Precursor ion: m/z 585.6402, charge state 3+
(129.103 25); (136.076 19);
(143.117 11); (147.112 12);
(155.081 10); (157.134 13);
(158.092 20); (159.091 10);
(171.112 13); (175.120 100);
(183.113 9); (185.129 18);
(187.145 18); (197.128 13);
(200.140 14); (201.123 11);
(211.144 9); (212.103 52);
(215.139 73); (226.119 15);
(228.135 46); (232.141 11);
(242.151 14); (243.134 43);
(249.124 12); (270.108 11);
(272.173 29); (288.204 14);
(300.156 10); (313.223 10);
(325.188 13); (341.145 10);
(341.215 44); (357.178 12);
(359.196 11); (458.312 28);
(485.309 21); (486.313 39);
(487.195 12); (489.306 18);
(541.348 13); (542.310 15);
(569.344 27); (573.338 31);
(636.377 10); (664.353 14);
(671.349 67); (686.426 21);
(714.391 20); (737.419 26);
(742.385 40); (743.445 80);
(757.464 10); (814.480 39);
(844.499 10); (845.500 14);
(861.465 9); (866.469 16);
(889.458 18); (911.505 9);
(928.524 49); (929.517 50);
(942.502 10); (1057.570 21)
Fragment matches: 147.112 (y1), 489.306 (y4), 636.377 (y5), 737.419 (y6), 866.469 (y7), 542.310 (b5), 671.349 (b6), 742.385 (b7), 889.458 (b8), 129.103 (y1-18), 359.196 (y3-17), 714.391 (a7), 861.465 (a8)
Candidate: RLNSAEAFETFLQTK
Confidence: confident
Chemical formula: C78H123N21O25
Precursor mass error: -0.6 ppm
Matched intensity: 19%
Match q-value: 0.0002
Protein match: Multifunctional 2-oxoglutarate metabolism enzyme (kgd, A0ABY3YYC2)
Position in protein: 548-562
Order taken from the database: R1-A5, L12-T14

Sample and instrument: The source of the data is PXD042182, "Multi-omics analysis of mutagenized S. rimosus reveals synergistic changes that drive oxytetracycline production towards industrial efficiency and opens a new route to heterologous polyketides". Sample: Streptomyces rimosus subsp. rimosus. Conditions of this sample: material: cells. The digest was prepared with trypsin. The instrument used was Q Exactive HF. The software merged each recognised isotope cluster into one peak at charge 1.